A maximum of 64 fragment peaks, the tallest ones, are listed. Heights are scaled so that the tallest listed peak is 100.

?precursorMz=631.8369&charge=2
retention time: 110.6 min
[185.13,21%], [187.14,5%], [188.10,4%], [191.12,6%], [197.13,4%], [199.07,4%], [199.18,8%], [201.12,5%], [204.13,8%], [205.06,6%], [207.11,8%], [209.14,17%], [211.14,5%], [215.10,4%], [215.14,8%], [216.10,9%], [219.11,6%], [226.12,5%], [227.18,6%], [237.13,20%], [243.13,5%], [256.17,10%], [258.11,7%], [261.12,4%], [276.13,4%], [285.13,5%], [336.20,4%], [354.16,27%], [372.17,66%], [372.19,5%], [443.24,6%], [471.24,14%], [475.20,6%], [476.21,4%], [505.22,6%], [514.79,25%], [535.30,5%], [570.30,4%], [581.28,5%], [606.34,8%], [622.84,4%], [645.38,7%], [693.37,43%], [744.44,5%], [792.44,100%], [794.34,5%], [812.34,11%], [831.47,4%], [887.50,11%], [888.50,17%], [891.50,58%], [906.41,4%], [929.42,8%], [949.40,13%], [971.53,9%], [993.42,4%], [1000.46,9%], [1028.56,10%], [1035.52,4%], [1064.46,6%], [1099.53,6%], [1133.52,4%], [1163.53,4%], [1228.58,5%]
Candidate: SFHVVSAGFGVR [0.99]
Modified residues: none; Precursor error: +2.0 ppm; Intensity explained: 59%; Cleavages seen: 6 of 11; Protein match: Demethylmenaquinone methyltransferase (menG, Q8KF69); Location: 125-136; Precursor neutral mass: 1261.659 Da
Ion assignments:
207.11,a2+
209.14,internal HV-CO
237.13,internal HV
276.13,internal AGF
285.13,internal FH
336.20,internal HVV
354.16,b3-H2O+
372.17,b3+
443.24,a4+
471.24,b4+
514.79,y10++
535.30,y5+
570.30,b5+
606.34,y6+
622.84,precursor-H2O++
693.37,y7+
792.44,y8+
891.50,y9+
1028.56,y10+
Likely co-fragmented peptide: NTDVAFIALHGSYGEDGK [z=3] - y2+ 204.13, b2+ 216.10, y5+ 505.22, y8+ 812.34, y9+ 949.40, y11+ 1133.52

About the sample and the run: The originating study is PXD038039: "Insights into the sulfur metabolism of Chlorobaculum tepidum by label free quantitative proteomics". Sampled organism(s): Chlorobaculum tepidum TLS. The sample: material: whole cell lysate; time: 20 hours post incubation. The peptides result from digestion with trypsin. Acquired with HCD fragmentation.